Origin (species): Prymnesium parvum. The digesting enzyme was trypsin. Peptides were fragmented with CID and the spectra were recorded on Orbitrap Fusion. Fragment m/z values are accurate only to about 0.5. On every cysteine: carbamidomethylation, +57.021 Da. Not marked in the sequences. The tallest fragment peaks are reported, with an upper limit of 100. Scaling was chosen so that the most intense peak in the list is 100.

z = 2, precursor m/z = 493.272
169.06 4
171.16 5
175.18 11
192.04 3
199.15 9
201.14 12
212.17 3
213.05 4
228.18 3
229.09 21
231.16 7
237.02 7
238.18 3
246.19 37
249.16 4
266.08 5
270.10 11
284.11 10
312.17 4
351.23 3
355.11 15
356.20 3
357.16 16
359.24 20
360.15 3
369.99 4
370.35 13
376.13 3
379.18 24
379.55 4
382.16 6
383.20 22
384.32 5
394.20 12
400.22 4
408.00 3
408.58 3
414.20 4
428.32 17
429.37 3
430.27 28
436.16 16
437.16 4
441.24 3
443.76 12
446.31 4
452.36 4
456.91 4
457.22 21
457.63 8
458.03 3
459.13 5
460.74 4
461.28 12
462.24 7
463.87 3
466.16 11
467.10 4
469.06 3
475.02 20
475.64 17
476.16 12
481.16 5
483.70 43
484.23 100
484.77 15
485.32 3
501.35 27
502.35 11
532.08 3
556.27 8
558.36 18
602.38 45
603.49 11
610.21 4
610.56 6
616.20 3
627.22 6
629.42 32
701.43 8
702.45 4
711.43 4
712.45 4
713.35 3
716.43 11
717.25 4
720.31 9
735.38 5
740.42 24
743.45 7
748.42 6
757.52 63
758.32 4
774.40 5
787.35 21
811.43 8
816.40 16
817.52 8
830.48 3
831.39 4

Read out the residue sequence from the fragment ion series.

Neutral mass 984.529 Da (precursor m/z 493.272, 2+).

y series, read from the C-terminus, starting from water plus a proton (19.018):
y1 175.18: +156.16 = R
y2 246.19: +71.01 = A
y3 359.24: +113.05 = L/I
y4 430.27: +71.03 = A
y5 558.36: +128.09 = K/Q
y6 629.42: +71.06 = A
y7 757.52: +128.10 = K/Q
From the last y ion up to MH+: 228.02 = tentatively D + L/I, or E + V, or M + P, or N + N, order unknown

b series, read from the N-terminus, beginning at a proton (1.007):
b2 229.09: +228.08 = tentatively D + L/I, or E + V, or M + P, or N + N, order unknown
b3 357.16: +128.07 = K/Q
b4 428.32: +71.16 = A
b5 556.27: +127.95 = K/Q
b7 740.42: +184.15 = tentatively A + L/I, or P + S, order unknown
b8 811.43: +71.01 = A
What remains between the final b ion and the whole peptide (MH+, less water)? 156.10 = R

Reading, N- to C-terminus: [228.08](K/Q)A(K/Q)ALAR (unresolved stretches are given as masses). Any L could be I.

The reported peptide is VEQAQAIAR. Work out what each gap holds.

Gap 228.08 -> VE (228.111)
Calculated mass 984.535 Da; observed 984.529 Da.

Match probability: 0.99
Labelled peaks: 175.18: y1, 201.14: a2, 228.18: y2-H2O, 229.09: b2, 246.19: y2, 357.16: b3, 359.24: y3, 360.15: y3 isotope, 428.32: b4, 429.37: b4 isotope, 430.27: y4, 443.76: y8++, 484.23: parent-H2O++, 556.27: b5, 558.36: y5, 629.42: y6, 740.42: b7, 757.52: y7, 758.32: y7 isotope, 811.43: b8